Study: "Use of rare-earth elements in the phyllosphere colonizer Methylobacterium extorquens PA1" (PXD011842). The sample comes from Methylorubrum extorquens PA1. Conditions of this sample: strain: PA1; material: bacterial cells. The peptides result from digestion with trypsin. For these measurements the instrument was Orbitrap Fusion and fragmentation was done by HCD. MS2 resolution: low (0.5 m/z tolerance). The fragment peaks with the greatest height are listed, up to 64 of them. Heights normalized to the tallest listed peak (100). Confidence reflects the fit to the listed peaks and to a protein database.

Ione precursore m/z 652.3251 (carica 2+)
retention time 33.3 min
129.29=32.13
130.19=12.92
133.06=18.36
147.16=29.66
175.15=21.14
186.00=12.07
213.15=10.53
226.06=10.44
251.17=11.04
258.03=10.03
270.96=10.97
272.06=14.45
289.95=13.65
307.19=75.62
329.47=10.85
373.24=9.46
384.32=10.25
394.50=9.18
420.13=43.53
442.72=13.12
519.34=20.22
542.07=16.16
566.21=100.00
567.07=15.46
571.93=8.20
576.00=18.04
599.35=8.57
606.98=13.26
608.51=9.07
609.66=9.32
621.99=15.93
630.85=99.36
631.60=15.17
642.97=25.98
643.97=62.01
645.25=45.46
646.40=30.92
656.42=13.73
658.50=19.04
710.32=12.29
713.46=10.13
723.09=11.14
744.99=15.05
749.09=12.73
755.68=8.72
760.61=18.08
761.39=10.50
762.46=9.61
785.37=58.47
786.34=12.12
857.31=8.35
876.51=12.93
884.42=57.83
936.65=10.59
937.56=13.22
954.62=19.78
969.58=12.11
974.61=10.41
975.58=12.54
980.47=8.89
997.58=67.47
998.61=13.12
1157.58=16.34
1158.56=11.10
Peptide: [Carbamyl]-ERNVGGEVLC[Carbamidomethyl]K [0.55]
Interpreted peaks: 147.16 = y1 +K, 307.19 = y2 +C[Carbamidomethyl], 420.13 = y3 +L, 519.34 = y4 +V, 762.46 = y7 +GGE, 975.58 = y9 +NV, 566.21 = y10²⁺ +R, 599.35 = b5, 656.42 = b6 +G, 785.37 = b7 +E, 884.42 = b8 +V, 997.58 = b9 +L, 1157.58 = b10 +C[Carbamidomethyl], 129.29 = y1-H2O, 980.47 = b9-NH3, 969.58 = a9, 786.34 = b7 iso1, 998.61 = b9 iso1, 1158.56 = b10 iso1